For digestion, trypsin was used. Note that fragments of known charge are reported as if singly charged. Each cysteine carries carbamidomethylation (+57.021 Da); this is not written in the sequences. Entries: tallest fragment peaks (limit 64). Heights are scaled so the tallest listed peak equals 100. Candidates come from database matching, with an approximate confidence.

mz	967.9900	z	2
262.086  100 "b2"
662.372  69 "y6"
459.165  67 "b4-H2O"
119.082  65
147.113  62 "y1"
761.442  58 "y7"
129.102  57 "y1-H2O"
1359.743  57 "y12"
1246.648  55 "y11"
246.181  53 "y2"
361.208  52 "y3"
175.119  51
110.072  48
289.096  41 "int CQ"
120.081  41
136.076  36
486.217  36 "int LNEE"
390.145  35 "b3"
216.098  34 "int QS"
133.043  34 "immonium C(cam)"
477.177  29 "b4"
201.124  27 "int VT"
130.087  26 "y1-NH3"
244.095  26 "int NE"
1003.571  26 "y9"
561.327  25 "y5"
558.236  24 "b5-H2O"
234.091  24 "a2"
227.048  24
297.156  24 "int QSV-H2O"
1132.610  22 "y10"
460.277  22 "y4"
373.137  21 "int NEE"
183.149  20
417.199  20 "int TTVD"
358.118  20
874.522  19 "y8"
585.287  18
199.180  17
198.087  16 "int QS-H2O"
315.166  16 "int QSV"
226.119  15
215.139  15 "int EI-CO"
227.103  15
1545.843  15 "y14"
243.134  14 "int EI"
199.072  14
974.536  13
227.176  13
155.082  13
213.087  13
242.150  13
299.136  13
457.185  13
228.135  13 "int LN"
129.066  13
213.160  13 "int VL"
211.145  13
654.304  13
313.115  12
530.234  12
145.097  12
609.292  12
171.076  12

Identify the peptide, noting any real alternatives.
TCQSVLNEEIVTTVDVK
Reliability: 99%

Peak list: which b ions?
b2, b3 and b4.